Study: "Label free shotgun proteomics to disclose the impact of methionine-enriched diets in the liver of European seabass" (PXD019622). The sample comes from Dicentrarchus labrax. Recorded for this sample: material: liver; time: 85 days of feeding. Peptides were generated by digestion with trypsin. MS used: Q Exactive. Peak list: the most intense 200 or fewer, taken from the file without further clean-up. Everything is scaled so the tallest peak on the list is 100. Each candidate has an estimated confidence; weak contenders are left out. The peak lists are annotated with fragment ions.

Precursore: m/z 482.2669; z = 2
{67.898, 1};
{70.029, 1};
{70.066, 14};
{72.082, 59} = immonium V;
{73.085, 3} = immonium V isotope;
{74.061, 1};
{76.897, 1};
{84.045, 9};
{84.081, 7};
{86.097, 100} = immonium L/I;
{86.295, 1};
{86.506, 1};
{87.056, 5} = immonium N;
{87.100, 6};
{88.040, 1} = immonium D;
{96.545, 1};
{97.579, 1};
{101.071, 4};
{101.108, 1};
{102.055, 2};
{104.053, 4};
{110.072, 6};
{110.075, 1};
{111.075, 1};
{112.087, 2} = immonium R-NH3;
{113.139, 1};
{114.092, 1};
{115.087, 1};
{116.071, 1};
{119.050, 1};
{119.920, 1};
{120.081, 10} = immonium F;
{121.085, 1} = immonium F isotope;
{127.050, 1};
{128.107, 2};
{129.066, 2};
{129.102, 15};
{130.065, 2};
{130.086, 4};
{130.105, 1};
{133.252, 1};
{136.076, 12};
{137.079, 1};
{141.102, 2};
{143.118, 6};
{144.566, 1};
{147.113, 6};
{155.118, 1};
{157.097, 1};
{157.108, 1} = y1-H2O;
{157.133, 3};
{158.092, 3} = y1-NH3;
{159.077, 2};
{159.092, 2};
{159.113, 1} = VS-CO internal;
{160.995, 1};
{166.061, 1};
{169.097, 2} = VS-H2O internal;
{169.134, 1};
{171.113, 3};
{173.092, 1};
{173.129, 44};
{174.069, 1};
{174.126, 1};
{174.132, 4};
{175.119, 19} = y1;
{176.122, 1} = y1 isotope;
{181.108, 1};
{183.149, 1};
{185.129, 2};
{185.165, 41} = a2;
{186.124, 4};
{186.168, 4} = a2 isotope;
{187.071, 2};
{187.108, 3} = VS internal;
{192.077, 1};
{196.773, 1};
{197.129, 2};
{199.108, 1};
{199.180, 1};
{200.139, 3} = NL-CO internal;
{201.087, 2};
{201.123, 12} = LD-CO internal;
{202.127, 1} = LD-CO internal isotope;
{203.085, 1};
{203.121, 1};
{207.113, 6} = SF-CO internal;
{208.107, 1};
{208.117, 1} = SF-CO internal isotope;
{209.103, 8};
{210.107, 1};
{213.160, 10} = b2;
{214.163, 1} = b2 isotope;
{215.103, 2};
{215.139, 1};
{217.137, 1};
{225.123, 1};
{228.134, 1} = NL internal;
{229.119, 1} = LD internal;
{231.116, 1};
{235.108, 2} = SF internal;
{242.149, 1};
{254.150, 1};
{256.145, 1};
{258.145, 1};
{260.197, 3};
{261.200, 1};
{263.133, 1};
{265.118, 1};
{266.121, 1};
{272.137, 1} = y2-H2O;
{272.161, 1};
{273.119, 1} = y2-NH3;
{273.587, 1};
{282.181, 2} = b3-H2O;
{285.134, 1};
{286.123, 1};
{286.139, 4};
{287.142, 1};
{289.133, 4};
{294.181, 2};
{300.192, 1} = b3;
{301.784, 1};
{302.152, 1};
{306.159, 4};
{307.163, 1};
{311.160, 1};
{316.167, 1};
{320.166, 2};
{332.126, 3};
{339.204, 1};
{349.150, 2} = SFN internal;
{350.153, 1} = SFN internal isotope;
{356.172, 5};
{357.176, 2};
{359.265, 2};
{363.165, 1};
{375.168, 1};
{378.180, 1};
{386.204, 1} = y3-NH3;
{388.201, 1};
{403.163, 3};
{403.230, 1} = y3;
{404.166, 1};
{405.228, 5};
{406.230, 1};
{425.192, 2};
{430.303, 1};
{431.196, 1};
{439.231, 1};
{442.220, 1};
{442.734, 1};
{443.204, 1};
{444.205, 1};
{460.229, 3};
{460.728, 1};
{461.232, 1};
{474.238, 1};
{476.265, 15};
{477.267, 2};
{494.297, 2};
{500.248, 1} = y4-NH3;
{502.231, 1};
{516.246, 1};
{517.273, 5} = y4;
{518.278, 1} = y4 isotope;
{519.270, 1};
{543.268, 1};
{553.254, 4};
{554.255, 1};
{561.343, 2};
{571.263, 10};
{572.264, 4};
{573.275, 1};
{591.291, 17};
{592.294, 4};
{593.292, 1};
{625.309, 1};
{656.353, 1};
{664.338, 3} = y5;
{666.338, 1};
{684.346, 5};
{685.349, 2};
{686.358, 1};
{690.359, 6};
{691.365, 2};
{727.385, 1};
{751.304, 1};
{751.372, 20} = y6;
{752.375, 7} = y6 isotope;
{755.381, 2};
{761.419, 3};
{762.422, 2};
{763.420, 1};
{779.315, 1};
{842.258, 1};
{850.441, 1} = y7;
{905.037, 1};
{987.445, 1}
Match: LVSFNLDR (almost certain)
Calculated mass: 962.5185 Da
Intensity explained: 46%
Bond coverage: 6 of 7
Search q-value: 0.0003
Precursor neutral mass: 962.519 Da
Looks chimeric with: AHFSQLAVDAVMR (3+, m/z 482.25): b2 at 209.103 | y2 at 306.159 | b3 at 356.172 | y3 at 405.228 | b4 at 443.204 | y4 at 476.265 | b5 at 571.263 | y5 at 591.291 | b6 at 684.346 | y6 at 690.359 | b7 at 755.381